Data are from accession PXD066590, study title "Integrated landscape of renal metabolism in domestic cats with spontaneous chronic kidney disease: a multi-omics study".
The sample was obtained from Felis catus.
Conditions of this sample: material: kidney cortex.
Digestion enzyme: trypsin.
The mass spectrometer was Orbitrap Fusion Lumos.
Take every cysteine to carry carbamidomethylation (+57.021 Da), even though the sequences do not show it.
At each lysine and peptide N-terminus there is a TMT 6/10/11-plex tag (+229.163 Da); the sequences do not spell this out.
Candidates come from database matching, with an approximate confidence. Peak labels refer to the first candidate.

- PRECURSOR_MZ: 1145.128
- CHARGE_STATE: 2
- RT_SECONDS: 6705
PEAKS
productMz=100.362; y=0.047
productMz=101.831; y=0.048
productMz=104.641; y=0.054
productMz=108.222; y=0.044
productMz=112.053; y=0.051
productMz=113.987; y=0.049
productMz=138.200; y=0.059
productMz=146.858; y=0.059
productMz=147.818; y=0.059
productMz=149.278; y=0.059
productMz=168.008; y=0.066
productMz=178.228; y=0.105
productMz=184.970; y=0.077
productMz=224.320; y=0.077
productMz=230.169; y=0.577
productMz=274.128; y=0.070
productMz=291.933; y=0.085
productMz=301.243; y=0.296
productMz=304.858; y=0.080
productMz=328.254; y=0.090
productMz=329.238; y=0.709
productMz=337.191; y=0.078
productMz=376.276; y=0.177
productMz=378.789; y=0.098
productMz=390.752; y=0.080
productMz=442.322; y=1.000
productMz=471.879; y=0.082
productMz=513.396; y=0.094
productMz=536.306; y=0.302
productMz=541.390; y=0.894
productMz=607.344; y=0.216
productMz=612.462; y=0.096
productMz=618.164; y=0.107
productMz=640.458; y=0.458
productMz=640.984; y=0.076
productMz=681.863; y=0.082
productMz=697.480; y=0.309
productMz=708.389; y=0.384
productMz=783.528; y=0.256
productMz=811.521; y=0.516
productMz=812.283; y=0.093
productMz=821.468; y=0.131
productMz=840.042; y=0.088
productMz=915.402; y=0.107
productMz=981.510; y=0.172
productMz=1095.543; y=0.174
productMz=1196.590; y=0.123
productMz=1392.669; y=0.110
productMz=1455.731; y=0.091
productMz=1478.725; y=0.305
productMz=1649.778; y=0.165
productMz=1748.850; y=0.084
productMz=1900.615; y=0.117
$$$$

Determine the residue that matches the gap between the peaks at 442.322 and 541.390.
The peaks are 99.068 apart, matching valine (V) with residue mass 99.068.

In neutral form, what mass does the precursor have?
By the relation M = (m/z − 1.00728) × 2, M is 2288.241 Da.

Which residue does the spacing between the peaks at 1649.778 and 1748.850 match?
Observed difference: 99.072. Matching residue: valine (V). Residue mass: 99.068.

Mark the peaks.
376.276 (y1), 536.306 (y2), 607.344 (y3), 708.389 (y4), 821.468 (y5), 981.510 (y6), 1095.543 (y7), 1196.590 (y8), 1478.725 (y11), 1649.778 (y13), 1748.850 (y14), 329.238 (b1), 442.322 (b2), 541.390 (b3), 640.458 (b4), 697.480 (b5), 811.521 (b6), 301.243 (a1), 513.396 (a3), 612.462 (a4), 783.528 (a6), 230.169 (intact tag)

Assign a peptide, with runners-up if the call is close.
- VIVVGNPANTNCLTACK | 0.99